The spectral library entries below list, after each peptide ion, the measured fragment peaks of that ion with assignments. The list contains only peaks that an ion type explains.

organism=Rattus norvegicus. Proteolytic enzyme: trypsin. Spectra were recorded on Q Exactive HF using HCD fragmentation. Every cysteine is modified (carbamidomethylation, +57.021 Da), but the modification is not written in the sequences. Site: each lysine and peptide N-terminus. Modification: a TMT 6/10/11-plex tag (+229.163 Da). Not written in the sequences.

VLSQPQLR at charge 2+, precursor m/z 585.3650
(101.071 | 9) (Q immonium),
(112.088 | 8) (R-NH3 immonium),
(158.093 | 9) (y1-NH3),
(175.119 | 63) (y1),
(230.171 | 100) (intact tag),
(271.177 | 9) (y2-NH3),
(288.202 | 6) (y2),
(301.245 | 24) (a1),
(329.239 | 38) (b1),
(339.205 | 7) (internal PQL),
(442.325 | 16) (b2),
(496.289 | 17) (y4-NH3),
(511.344 | 5) (b3-H2O),
(513.320 | 19) (y4),
(529.357 | 18) (b3),
(576.359 | 9) (precursor-H2O++),
(576.849 | 8) (precursor-NH3++),
(629.421 | 9) (a4),
(639.401 | 9) (b4-H2O),
(657.416 | 56) (b4),
(728.405 | 19) (y6),
(841.492 | 48) (y7),
(882.531 | 19) (b6),
(995.598 | 12) (b7)
Probability: 99%

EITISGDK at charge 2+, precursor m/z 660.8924
(102.055 | 6) (E immonium),
(230.170 | 100) (intact tag),
(331.219 | 17) (a1),
(359.213 | 19) (b1),
(376.275 | 56) (y1),
(472.300 | 10) (b2),
(491.309 | 5) (y2),
(548.327 | 14) (y3),
(573.346 | 11) (b3),
(617.341 | 5) (y4-H2O),
(635.361 | 12) (y4),
(651.892 | 8) (precursor-H2O++),
(652.369 | 7) (precursor-NH3++),
(748.446 | 8) (y5),
(849.489 | 12) (y6),
(945.509 | 14) (b7),
(962.567 | 10) (y7)
Probability: 99%

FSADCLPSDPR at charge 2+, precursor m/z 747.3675
(175.119 | 9) (y1),
(230.171 | 8) (intact tag),
(254.162 | 2) (y2-H2O),
(255.145 | 4) (y2-NH3),
(272.172 | 100) (y2),
(377.237 | 3) (b1),
(464.269 | 2) (b2),
(535.308 | 2) (b3),
(650.335 | 10) (b4),
(810.367 | 6) (b5),
(844.404 | 1) (y7),
(895.457 | 2) (a6),
(923.452 | 8) (b6),
(1204.553 | 1) (b9-H2O),
(1222.563 | 27) (b9)
Probability: 99%

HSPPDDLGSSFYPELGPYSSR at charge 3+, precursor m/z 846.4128
(120.081 | 18) (F immonium),
(136.076 | 16) (Y immonium),
(175.119 | 18) (y1),
(199.108 | 6) (internal PE-CO),
(227.103 | 10) (internal PE),
(230.171 | 30) (intact tag),
(367.230 | 11) (b1),
(382.203 | 5) (b5++),
(439.715 | 32) (b6++),
(454.262 | 20) (b2),
(496.256 | 17) (b7++),
(503.255 | 14) (y9++),
(524.768 | 21) (b8++),
(559.277 | 19) (b9-H2O++),
(568.284 | 6) (b9++),
(568.783 | 8) (b9++ isotope),
(602.795 | 35) (b10-H2O++),
(609.304 | 11) (y5),
(666.323 | 27) (y6),
(676.331 | 7) (b11-H2O++),
(676.834 | 9) (b11-H2O++ isotope),
(763.396 | 10) (b5),
(779.404 | 19) (y7),
(878.424 | 14) (b6),
(908.448 | 8) (y8),
(991.503 | 8) (b7),
(1005.502 | 100) (y9),
(1168.565 | 23) (y10),
(1204.582 | 9) (b10-H2O),
(1402.668 | 5) (y12),
(1532.731 | 7) (b12)
Probability: 99%

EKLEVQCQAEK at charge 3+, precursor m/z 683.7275
(101.072 | 13) (Q immonium),
(230.171 | 75) (intact tag),
(289.098 | 10) (internal QC),
(359.211 | 8) (b1),
(376.276 | 75) (y1),
(415.284 | 15) (b3++),
(432.730 | 9) (y5++),
(479.803 | 92) (b4++),
(487.755 | 8) (y6-H2O++),
(505.321 | 52) (y2),
(529.337 | 48) (b5++),
(576.358 | 71) (y3),
(593.367 | 81) (b6++),
(673.384 | 32) (b7++),
(677.725 | 19) (precursor-H2O+++),
(678.052 | 100) (precursor-NH3+++),
(687.393 | 14) (y4-NH3),
(704.416 | 31) (y4),
(737.412 | 46) (b8++),
(772.938 | 22) (b9++),
(837.450 | 19) (b10++),
(845.981 | 9) (y10++),
(864.447 | 57) (y5),
(958.600 | 19) (b4),
(975.476 | 10) (y6-NH3),
(992.513 | 29) (y6),
(1057.666 | 18) (b5),
(1091.583 | 15) (y7),
(1185.730 | 9) (b6),
(1220.619 | 8) (y8)
Probability: 99%